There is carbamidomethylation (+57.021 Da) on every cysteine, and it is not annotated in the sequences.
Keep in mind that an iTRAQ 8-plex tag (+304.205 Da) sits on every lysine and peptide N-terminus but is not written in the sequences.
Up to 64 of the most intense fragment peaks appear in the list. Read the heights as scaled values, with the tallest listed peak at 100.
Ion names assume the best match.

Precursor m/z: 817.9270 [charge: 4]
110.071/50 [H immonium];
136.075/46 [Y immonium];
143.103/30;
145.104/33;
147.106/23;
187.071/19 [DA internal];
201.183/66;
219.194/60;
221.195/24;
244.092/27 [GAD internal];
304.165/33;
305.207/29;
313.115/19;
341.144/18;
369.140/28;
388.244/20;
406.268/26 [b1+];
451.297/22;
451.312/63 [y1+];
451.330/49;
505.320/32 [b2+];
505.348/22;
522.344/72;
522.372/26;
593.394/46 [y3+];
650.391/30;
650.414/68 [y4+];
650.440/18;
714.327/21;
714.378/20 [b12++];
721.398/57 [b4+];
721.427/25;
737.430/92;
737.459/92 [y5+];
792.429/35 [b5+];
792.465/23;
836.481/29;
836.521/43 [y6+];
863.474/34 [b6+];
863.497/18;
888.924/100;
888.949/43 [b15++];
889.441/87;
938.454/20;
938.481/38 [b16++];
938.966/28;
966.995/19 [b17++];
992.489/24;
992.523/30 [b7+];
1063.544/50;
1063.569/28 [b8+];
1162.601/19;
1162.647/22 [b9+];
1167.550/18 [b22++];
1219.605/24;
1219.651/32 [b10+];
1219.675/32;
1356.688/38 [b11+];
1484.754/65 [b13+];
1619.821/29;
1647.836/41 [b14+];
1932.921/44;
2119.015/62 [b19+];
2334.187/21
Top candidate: TVTDAAEAVGHAGYEVGADASGVVSGAAK, 99%
Mods: only the fixed ones
Formula: C126[13C]14H226N38[15N]2O49
Precursor error: -1.3 ppm
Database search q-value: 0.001
Source protein: Uncharacterized protein (DS421_19g665770, A0A6B9VBK0)
Species: Arachis hypogaea
Termini: one end was not made by the enzyme
Residues the ladder does not order: T3-D4, A18-D19, A20-G22

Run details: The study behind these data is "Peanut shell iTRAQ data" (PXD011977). Derived from Arachis hypogaea. Recorded for this sample: run type: fraction series; material: shell; extract: high-pH reversed-phase peptide fraction; itraq channels: mixed treatment conditions. Digested with trypsin. Data acquired on TripleTOF 5600.